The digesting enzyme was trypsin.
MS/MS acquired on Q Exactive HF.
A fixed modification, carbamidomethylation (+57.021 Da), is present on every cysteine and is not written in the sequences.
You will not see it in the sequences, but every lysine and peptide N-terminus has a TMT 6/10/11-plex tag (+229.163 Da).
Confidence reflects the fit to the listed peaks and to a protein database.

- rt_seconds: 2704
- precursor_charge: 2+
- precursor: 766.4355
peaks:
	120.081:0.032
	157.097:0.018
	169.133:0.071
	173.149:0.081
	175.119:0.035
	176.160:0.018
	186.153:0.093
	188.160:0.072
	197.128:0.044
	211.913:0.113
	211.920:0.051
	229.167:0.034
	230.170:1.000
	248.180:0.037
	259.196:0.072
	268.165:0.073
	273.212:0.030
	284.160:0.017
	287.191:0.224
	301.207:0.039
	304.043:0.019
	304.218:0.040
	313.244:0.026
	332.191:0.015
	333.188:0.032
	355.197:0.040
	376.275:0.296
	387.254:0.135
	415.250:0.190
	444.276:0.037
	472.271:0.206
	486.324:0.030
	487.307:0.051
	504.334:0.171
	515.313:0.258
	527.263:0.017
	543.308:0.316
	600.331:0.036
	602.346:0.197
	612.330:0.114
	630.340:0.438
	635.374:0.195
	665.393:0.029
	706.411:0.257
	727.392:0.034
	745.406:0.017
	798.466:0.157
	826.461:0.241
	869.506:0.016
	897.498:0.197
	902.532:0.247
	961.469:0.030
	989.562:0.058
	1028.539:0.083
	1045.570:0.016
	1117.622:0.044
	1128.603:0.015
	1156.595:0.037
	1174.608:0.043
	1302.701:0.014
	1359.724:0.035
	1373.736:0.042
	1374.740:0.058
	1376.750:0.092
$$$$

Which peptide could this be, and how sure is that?
#1 GQGASPVAMQK (prob. 99%)

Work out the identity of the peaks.
int PV-CO 169.133, int PV 197.128, whole tag 230.170, a1 259.196, int PVA 268.165, int SPV 284.160, b1 287.191, int ASPV 355.197, y1 376.275, a2 387.254, b2 415.250, a3 444.276, b3 472.271, y2-H2O 486.324, y2-NH3 487.307, y2 504.334, a4 515.313, int PVAMQ 527.263, b4 543.308, a5 602.346, b5-H2O 612.330, b5 630.340, y3 635.374, y4 706.411, b6 727.392, a7 798.466, b7 826.461, a8 869.506, b8 897.498, y6 902.532, y7 989.562, b9 1028.539, y9 1117.622, a10 1128.603, b10 1156.595

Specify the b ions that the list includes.
b1, b2, b3, b4, b5, b6, b7, b8, b9 and b10.